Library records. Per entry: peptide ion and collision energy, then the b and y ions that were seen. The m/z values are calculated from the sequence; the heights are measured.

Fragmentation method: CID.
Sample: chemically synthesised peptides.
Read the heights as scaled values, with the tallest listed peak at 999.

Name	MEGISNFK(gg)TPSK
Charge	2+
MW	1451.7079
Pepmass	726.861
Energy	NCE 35
idx|MZ|Relative|label
1|234.145|30|y2
2|261.090|140|b2
3|318.112|230|b3
4|331.198|320|y3
5|431.196|120|b4
6|432.245|330|y4
7|511.767|80|y8^2
8|518.228|30|b5
9|561.766|10|b9^2
10|568.309|30|y9^2
11|596.820|450|y10^2
12|610.292|20|b10^2
13|632.271|40|b6
14|653.808|10|b11^2
15|661.341|110|y11^2
16|674.383|310|y5
17|779.339|50|b7
18|821.452|230|y6
19|935.495|240|y7
20|1021.477|240|b8
21|1022.527|999|y8
22|1122.525|300|b9
23|1135.611|50|y9
24|1192.632|160|y10
25|1219.578|10|b10
26|1306.610|40|b11

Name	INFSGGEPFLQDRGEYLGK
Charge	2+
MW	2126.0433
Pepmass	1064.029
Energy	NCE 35
idx|MZ|Relative|label
1|317.218|10|y3
2|375.203|10|b3
3|480.282|70|y4
4|519.256|10|b5
5|576.278|10|b6
6|609.324|20|y5
7|666.346|40|y6
8|705.320|80|b7
9|711.872|70|y12^2
10|731.360|20|b13^2
11|776.394|20|y13^2
12|802.373|20|b8
13|804.904|60|y14^2
14|822.447|360|y7
15|824.392|30|b15^2
16|833.415|100|y15^2
17|876.931|110|y16^2
18|905.923|50|b16^2
19|937.474|180|y8
20|949.441|30|b9
21|950.465|420|y17^2
22|962.465|60|b17^2
23|990.976|80|b18^2
24|1007.487|140|y18^2
25|1178.616|140|y10
26|1190.584|30|b11
27|1305.611|150|b12
28|1325.685|40|y11
29|1422.738|999|y12
30|1461.712|40|b13
31|1518.734|20|b14
32|1551.780|40|y13
33|1608.802|50|y14
34|1647.776|170|b15
35|1665.823|110|y15
36|1752.855|70|y16
37|1810.839|110|b16
38|1899.924|10|y17
39|1923.924|130|b17
40|1980.945|30|b18

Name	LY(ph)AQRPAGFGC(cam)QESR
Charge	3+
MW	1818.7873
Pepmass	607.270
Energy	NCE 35
idx|MZ|Relative|label
1|175.119|20|y1
2|260.130|10|y4^2
3|262.151|110|y2
4|340.145|10|y5^2
5|357.121|240|b2
6|368.656|20|y6^2
7|391.194|70|y3
8|405.189|30|b6^2
9|428.158|50|b3
10|440.707|60|b7^2
11|442.190|60|y7^2
12|469.218|60|b8^2
13|470.701|30|y8^2
14|506.219|30|y9^2
15|519.252|70|y4
16|542.752|90|b9^2
17|554.746|200|y10^2
18|556.217|50|b4
19|571.263|150|b10^2
20|632.796|180|y11^2
21|651.279|30|b11^2
22|679.283|70|y5
23|696.826|70|y12^2
24|712.318|150|b5
25|715.308|50|b12^2
26|732.344|999|y13^2
27|736.304|180|y6
28|779.829|70|b13^2
29|809.371|10|b6
30|823.345|40|b14^2
31|853.859|539|y14^2
32|880.408|30|b7
33|883.373|30|y7
34|937.429|40|b8
35|940.394|70|y8
36|1011.431|20|y9
37|1084.498|40|b9
38|1108.484|50|y10
39|1141.519|10|b10

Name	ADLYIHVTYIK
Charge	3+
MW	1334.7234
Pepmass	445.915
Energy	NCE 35
idx|MZ|Relative|label
1|187.071|90|b2
2|300.155|30|b3
3|380.721|20|y6^2
4|437.263|390|y7^2
5|518.795|190|y8^2
6|575.337|999|y9^2
7|576.303|180|b5
8|623.376|30|y5
9|632.850|200|y10^2
10|760.435|10|y6

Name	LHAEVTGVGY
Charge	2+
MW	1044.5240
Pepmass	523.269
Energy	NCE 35
idx|MZ|Relative|label
1|182.081|190|y1
2|239.103|549|y2
3|251.150|10|b2
4|338.171|40|y3
5|395.193|90|y4
6|404.222|70|b8^2
7|432.732|190|b9^2
8|451.230|40|b4
9|496.240|240|y5
10|550.298|230|b5
11|595.309|40|y6
12|651.346|110|b6
13|708.367|80|b7
14|807.436|999|b8
15|864.457|320|b9